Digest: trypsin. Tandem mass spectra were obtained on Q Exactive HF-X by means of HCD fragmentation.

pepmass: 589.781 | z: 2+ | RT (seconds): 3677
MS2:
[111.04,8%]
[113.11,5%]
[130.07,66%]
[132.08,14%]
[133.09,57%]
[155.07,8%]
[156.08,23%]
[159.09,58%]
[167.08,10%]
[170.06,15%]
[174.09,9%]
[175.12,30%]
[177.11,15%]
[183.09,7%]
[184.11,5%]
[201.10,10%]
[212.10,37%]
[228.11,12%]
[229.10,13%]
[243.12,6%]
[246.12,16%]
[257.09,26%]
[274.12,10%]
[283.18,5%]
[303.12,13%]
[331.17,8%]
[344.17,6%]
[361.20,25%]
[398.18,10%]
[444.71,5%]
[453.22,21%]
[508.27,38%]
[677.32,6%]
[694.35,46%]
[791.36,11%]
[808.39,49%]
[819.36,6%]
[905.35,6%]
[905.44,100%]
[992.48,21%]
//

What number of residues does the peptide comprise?
8 residues in total.

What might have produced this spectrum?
{"WSPNWFWR": "confident, 99%"}

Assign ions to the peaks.
* 159.09 = imm. W
* 175.12 = y1
* 184.11 = internal-PN-CO
* 212.10 = internal-PN
* 246.12 = a2
* 274.12 = b2
* 344.17 = y2-NH3
* 361.20 = y2
* 398.18 = internal-PNW
* 444.71 = y6-NH3^2
* 453.22 = y6^2
* 508.27 = y3
* 677.32 = y4-NH3
* 694.35 = y4
* 791.36 = y5-NH3
* 808.39 = y5
* 905.44 = y6
* 992.48 = y7